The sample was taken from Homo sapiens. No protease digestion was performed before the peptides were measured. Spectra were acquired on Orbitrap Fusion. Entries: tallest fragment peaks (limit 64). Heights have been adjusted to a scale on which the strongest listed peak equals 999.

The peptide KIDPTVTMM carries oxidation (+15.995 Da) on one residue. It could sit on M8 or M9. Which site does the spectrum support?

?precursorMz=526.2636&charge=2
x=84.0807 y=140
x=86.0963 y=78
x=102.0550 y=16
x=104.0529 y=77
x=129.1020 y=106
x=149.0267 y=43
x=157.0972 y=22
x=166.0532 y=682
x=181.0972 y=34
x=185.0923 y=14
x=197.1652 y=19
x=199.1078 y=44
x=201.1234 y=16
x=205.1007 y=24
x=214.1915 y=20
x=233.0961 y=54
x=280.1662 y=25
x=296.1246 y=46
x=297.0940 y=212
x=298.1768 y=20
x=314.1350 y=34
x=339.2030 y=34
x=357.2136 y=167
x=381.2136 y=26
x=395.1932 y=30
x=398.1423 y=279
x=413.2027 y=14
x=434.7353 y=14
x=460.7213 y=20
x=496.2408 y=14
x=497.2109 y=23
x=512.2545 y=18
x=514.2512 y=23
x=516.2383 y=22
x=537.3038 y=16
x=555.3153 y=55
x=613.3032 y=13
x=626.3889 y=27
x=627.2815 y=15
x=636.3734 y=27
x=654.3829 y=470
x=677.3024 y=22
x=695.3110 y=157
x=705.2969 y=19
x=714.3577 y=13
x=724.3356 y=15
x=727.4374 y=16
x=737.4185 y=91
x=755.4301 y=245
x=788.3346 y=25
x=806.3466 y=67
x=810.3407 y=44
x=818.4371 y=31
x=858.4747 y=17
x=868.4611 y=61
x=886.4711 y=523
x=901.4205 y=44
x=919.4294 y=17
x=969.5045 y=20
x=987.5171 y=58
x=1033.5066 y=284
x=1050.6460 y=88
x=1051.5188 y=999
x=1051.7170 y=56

A modification at M9 accounts for y1 at 166.0532 and b8 at 886.4711, whereas one at M8 does not. Site assignment: M9 (KIDPTVTMM(+15.99)).

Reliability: high, 99%
Peak assignments: 1051.52: precursor, 166.05: y1, 886.47: b8, 654.38: b6, 398.14: y3, 755.43: b7, 297.09: y2, 357.21: b3, 695.31: y6, 84.08: immonium K-17, 737.42: b7-18, 86.10: immonium L/I, 104.05: immonium M, 868.46: b8-18, 555.32: b5, 233.10: y2-64, 296.12: internal DPT-18, 199.11: internal PT, 810.34: y7, 181.10: internal PT-18, 339.20: b3-18, 314.14: internal DPT, 626.39: a6, 636.37: b6-18, 280.17: internal PTV-18, 497.21: y4, 677.30: y6-18, 214.19: a2, 298.18: internal PTV, 858.47: a8, 727.44: a7, 201.12: internal TV, 537.30: b5-18, 102.06: y1-64, 434.74: b8-18^2, 413.20: internal DPTV